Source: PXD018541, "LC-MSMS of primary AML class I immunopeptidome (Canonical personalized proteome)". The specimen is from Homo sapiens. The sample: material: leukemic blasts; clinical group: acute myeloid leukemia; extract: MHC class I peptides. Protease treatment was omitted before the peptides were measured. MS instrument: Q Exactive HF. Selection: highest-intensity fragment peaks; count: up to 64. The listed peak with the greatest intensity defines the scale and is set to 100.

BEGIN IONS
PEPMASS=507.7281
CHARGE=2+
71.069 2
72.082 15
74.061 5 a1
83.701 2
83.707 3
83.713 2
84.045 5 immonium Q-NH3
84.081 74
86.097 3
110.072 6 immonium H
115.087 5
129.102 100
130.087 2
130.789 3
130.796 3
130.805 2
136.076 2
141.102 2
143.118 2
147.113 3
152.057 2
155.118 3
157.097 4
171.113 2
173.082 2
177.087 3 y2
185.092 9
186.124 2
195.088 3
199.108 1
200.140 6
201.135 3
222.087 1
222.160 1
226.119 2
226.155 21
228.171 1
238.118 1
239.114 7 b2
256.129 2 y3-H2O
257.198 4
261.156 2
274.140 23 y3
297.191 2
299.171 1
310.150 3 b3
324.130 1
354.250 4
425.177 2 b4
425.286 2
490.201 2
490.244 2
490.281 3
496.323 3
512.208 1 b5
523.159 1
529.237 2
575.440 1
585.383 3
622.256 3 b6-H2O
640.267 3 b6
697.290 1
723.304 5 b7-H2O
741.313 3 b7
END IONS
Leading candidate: THADSQTPSA (very high)
Mods: none; Molecular formula: C40H63N13O18; Theoretical neutral mass: 1013.4414 Da; Precursor error: +0.2 ppm; Intensity explained: 18%; Cleavages seen: 7 of 9; From protein: Receptor-type tyrosine-protein phosphatase C (PTPRC, P08575); Organism: Homo sapiens; Order not shown by the fragments: T1-H2, S9-A10